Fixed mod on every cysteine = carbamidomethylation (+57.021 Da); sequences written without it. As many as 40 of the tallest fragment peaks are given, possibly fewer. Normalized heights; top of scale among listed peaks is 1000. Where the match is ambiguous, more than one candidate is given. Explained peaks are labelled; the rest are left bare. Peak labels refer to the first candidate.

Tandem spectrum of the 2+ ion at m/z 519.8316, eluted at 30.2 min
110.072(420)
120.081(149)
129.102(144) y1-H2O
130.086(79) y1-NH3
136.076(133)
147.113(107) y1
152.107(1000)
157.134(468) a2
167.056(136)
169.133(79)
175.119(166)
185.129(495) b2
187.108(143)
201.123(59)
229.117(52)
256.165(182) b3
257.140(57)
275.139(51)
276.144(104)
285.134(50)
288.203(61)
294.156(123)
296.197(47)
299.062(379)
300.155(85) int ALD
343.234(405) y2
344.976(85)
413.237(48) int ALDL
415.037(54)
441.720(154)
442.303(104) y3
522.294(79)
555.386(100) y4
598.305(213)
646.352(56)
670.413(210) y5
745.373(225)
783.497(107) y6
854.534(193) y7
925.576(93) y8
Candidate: LAALDLVK[Crotonyl]K
Est. probability: 99%
Calculated mass: 1037.6485 Da
Precursor error: +0.2 ppm
Bond coverage: 8 of 8
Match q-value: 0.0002
Protein match: L-cystine-binding protein TcyJ (tcyJ, P0AEM9)
Position in protein: 199-207
Organism: Escherichia coli
Residues whose order the peaks leave open: none

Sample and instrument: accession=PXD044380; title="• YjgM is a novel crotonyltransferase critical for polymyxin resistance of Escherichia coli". The sample derives from Escherichia coli. The sample: material: whole-cell protein; genotype: wild type; extract: crotonyl-lysine peptide enrichment. The enzyme used for digestion was trypsin. Fragment spectra were generated by HCD and measured on Q Exactive.